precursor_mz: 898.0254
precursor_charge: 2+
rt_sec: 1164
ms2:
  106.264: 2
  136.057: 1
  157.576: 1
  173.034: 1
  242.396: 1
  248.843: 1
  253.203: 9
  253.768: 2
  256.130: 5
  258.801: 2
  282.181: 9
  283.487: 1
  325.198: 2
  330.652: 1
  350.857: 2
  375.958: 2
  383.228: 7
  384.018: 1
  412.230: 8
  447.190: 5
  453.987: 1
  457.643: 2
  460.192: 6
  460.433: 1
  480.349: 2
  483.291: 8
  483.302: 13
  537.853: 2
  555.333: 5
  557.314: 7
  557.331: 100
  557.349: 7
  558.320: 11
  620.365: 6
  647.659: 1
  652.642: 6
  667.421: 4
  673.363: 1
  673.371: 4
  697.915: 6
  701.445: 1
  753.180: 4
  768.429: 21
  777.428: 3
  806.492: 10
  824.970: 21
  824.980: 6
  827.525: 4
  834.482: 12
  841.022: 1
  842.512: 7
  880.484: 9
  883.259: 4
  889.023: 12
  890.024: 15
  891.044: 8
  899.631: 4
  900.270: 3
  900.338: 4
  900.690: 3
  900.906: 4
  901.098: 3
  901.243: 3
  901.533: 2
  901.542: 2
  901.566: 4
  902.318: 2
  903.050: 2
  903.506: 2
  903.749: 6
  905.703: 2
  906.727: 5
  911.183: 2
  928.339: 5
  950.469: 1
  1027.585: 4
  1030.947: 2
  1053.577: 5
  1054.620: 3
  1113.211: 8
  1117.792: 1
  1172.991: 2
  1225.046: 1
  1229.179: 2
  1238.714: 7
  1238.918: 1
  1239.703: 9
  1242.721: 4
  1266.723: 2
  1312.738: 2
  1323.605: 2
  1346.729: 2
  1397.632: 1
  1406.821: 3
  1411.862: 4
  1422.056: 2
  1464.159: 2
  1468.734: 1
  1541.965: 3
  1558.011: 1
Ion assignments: [(256.130, "b_3"), (483.291, "b_5"), (557.331, "y_5"), (667.421, "b_7"), (697.915, "y_13-NH3 2+"), (768.429, "b_15 2+"), (824.970, "b_16 2+"), (889.023, "prec-H2O 2+"), (1027.585, "y_9"), (1238.714, "b_12"), (1312.738, "y_12"), (1406.821, "b_14")]
Match: (ac)-AAAKVALTKRADPAELK - 95%
Modified residues: acetylation on the N-terminus
Elemental formula: C79H139N23O24
Mass error: -0.0 ppm
Backbone bonds with an ion: 8 of 16
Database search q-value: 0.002
Protein match: Electrogenic aspartate/glutamate antiporter SLC25A13, mitochondrial (Slc25a13, Q9QXX4)
Protein positions: 2-18
Protein's organism: Mus musculus
Neutral mass: 1794.036 Da
Stretches of unproven order: A1-A3, K4-V5, A6-L7, K9-D12, P13-A14

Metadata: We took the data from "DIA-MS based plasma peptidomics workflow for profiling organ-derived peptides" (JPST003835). The sample is from Mus musculus. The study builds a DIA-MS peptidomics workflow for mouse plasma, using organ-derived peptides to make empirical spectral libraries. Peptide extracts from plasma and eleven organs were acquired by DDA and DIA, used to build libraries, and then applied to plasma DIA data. Experimental condition: material: liver; extract: endogenous peptide extract. These are peptides measured without any protease digest. Run on timsTOF HT.